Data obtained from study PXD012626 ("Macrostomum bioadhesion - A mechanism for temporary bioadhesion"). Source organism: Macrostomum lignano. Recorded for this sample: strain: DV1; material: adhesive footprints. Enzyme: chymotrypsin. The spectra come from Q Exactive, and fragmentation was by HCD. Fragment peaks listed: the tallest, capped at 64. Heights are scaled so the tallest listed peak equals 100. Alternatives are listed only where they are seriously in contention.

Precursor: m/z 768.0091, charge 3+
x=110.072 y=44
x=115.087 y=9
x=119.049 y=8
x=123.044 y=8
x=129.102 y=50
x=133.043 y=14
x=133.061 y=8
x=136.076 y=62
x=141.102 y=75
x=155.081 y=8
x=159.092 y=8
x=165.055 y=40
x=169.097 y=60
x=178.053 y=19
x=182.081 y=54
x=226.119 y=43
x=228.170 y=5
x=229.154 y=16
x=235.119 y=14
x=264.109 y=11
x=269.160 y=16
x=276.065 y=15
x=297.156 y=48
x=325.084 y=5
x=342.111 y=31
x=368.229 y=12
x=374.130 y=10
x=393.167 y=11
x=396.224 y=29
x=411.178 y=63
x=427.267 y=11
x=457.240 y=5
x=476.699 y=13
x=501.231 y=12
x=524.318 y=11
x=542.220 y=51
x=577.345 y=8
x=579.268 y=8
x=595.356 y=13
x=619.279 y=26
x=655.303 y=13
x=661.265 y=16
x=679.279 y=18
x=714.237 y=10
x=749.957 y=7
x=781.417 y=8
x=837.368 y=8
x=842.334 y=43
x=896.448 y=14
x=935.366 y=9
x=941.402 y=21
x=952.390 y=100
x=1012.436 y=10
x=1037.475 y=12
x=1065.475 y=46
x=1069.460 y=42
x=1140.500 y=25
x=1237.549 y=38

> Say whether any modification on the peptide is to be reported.
Yes. What should be reported: carbamidomethylation on C21.

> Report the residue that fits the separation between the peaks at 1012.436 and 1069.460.
The peaks are 57.024 apart, matching glycine (G) with residue mass 57.021.

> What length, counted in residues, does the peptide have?
Peptide length = 22 residues.

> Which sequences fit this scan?
SWHPASNGDIPAGAVKAGEDC(cam)Y
Probability correct: 99%

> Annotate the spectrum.
imm(H) (110.072); imm(C(cam)) (133.043); imm(Y) (136.076); int(PA-CO) (141.102); imm(W) (159.092); int(PA) (169.097); y1 (182.081); int(PAG) (226.119); int(VK) (228.170); int(HP) (235.119); int(DC(cam)) (276.065); int(PAGA) (297.156); y2 (342.111); int(SNGD) (374.130); b3-H2O (393.167); int(PAGAV) (396.224); b3 (411.178); b9(2+) (476.699); int(PAGAVK) (524.318); int(PASNGD) (542.220); b5 (579.268); y12(2+) (619.279); y6 (714.237); b8 (837.368); y7 (842.334); b9-NH3 (935.366); y8 (941.402); b9 (952.390); y9 (1012.436); a10 (1037.475); b10 (1065.475); y10 (1069.460); y11 (1140.500); y12 (1237.549)

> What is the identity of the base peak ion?
The peak at m/z 952.390 is b9: the first 9 residues (SWHPASNGD), charge 1+.

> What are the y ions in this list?
y1, y2, y6, y7, y8, y9, y10, y11 and y12.